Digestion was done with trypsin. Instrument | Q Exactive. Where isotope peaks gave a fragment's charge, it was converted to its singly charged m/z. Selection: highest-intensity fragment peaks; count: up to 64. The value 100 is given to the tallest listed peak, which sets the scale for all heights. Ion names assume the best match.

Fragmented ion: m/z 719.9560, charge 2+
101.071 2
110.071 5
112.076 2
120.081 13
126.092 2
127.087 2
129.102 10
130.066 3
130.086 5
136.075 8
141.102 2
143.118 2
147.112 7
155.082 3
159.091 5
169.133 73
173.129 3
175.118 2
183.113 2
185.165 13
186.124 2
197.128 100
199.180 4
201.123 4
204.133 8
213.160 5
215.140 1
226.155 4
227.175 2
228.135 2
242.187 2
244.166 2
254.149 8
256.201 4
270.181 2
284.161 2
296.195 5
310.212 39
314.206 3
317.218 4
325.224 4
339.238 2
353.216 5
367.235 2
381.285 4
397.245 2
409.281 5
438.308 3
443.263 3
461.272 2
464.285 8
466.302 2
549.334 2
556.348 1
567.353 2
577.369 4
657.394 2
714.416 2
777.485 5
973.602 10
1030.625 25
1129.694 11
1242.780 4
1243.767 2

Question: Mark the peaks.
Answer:
mz,ion
120.081,imm(F)
127.087,int GP-CO
129.102,y1-H2O
130.086,y1-NH3
147.112,y1
155.082,int GP
169.133,a2
173.129,int SL-CO
183.113,int SL-H2O
185.165,int VI-CO
186.124,y2-H2O
197.128,b2
199.180,int LL-CO
201.123,int SL
204.133,y2
213.160,int VI
227.175,int LL
254.149,int VGP
270.181,int IVG
284.161,int PVS
296.195,int SLL-H2O
310.212,b3
314.206,int SLL
317.218,y3
353.216,int VGPV
367.235,int IVGP
381.285,a4
397.245,int PVSL
409.281,b4
438.308,a5
461.272,int SLLF
464.285,y4
466.302,b5
556.348,y11-H2O++
577.369,y5
657.394,int PVSLLF
777.485,y7
973.602,y9
1030.625,y10
1129.694,y11
1242.780,y12

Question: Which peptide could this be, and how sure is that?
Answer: PVIVGPVSLLFLGK, 99%